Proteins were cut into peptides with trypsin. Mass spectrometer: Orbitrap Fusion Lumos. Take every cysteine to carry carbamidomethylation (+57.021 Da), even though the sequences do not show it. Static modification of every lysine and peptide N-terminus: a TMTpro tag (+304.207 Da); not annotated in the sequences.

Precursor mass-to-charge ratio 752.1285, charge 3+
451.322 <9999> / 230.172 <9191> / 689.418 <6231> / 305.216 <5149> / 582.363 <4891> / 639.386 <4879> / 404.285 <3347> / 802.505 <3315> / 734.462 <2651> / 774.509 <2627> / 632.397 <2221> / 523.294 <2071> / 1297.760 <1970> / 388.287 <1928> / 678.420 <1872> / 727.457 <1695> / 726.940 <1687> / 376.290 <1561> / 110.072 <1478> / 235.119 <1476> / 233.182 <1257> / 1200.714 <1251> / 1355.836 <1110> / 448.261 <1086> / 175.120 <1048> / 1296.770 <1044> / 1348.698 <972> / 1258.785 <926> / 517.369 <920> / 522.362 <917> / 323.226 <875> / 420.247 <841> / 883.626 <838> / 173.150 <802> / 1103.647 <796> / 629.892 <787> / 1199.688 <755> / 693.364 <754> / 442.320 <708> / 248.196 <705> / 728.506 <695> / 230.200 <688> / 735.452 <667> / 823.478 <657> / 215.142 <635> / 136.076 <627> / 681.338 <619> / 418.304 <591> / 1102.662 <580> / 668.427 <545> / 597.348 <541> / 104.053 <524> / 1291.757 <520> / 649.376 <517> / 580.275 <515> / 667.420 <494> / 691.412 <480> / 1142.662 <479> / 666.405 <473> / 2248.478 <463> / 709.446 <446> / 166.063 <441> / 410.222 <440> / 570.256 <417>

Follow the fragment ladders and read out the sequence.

Neutral precursor mass: 2253.364 Da, from m/z 752.1285 at charge 3+.

y series, C-terminal residue first, counted from water plus a proton (19.018):
y1 451.322: +432.304 = K(+304.21)
y2 883.626: +432.304 = K(+304.21)
y? 1258.785: +375.159 = a stretch of undetermined residues
y? 1355.836: +97.051 = P
Delta (MH+ - last y): 898.53 = a stretch of undetermined residues

b series, reading in from the N-terminus, initial value a proton (1.007):
b1 404.285: +403.278 = V with the terminal +304.21
b2 517.369: +113.084 = L/I
b3 632.397: +115.028 = D
b4 689.418: +57.021 = G
b5 802.505: +113.087 = L/I

Between the cleavages of b 802.505 and y 1355.836, by the precursor mass: 97.04 = P

Together the steps give VLDGLPP{375.159}KK, with each open stretch written as its mass. L is written for L/I.

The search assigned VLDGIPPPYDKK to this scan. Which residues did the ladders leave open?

Gap 375.159 -> PYD (375.143)
The peptide's calculated mass is 2253.355 Da.

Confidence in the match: confident
Labelled peaks: imm Y at 136.076 | whole tag at 305.216 | a1 at 376.290 | b1 at 404.285 | y2²⁺ at 442.320 | y1 at 451.322 | b2 at 517.369 | PPPYD internal at 570.256 | y5²⁺ at 629.892 | b3 at 632.397 | y6²⁺ at 678.420 | b4 at 689.418 | y7²⁺ at 726.940 | a5 at 774.509 | b5 at 802.505 | y2 at 883.626 | y5 at 1258.785 | y6 at 1355.836